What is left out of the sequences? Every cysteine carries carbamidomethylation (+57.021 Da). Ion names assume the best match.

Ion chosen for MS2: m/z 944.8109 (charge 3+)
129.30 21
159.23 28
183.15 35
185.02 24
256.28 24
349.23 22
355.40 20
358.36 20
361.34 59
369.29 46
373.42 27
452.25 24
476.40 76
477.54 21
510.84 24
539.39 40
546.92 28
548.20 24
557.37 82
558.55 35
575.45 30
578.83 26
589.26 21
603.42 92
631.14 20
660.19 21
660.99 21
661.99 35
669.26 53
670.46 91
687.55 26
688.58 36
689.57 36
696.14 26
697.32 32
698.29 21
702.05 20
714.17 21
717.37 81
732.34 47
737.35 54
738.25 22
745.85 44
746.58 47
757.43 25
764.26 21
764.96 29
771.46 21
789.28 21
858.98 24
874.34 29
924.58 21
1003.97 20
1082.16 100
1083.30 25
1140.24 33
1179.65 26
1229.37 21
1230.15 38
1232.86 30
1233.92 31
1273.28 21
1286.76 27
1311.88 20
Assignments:
361.34	y3
476.40	y4
575.45	y5
688.58	y6
1082.16	y21(2+)
1232.86	y23(2+)
1311.88	y25(2+)
369.29	b4
670.46	b6
717.37	b14(2+)
745.85	b15(2+)
858.98	b17(2+)
183.15	a2
159.23	W immonium
477.54	y4 13C
First choice: LPGTWDPATHQGGN[Deamidated]GILLEGELVDVSR
Est. probability: 70%
Close rivals: LPGTWDPATHQ[Deamidated]GGNGILLEGELVDVSR (25%)
Species: Mus musculus
Observed mass: 2831.411 Da

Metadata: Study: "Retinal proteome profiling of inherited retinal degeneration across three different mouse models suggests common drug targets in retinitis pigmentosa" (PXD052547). The sample derives from Mus musculus. The protein sample was treated with trypsin for digestion. Tandem mass spectra were obtained on Orbitrap Fusion Lumos by means of HCD fragmentation. Low-resolution MS/MS; allow 0.5 m/z on fragment masses.